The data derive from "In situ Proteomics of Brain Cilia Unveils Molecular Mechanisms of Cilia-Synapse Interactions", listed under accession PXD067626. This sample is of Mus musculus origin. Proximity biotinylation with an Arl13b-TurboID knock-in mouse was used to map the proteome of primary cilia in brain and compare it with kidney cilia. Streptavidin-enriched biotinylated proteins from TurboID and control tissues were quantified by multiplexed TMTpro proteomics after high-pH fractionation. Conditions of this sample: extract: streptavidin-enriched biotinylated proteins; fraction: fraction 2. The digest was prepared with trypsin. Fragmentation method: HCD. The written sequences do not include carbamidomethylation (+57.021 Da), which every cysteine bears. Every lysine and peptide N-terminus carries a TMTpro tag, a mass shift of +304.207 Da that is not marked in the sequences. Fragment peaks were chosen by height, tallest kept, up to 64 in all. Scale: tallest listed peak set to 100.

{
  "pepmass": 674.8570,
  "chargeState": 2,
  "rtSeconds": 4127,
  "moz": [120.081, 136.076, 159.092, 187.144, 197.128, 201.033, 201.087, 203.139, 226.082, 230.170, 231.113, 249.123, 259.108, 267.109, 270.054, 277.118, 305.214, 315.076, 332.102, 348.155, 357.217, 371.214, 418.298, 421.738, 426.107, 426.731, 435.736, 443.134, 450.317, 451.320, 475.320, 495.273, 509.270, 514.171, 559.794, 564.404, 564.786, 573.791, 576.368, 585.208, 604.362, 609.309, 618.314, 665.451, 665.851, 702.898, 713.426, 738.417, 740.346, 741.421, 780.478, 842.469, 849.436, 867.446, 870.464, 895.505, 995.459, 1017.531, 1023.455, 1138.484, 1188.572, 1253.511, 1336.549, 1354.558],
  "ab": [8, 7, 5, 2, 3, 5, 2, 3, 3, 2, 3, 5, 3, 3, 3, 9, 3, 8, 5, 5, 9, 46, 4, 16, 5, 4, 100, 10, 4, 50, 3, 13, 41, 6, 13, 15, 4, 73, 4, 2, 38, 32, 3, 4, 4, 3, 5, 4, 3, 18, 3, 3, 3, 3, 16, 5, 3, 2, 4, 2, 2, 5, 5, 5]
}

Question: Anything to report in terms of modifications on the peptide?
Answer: No.

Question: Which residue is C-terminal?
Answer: L/I, that is, leucine or isoleucine.

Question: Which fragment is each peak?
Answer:
y2 203.139
b1 418.298
b2 475.320
b3 604.362
b4 741.421
b4++ 371.214
b5 870.464
b5++ 435.736
b6 1017.531
b6++ 509.270
b7++ 573.791
b8++ 609.309
b5-H2O++ 426.731
b7-H2O++ 564.786
a3 576.368
a4 713.426
a5 842.469
precursor-H2O++ 665.851
int. EA 201.087
int. EF-CO 249.123
int. EF-H2O 259.108
int. EH 267.109
int. EF 277.118
int. FEA 348.155
imm. F 120.081
cleaved tag 305.214

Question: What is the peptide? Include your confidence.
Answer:
  LGEHEFEAL	0.99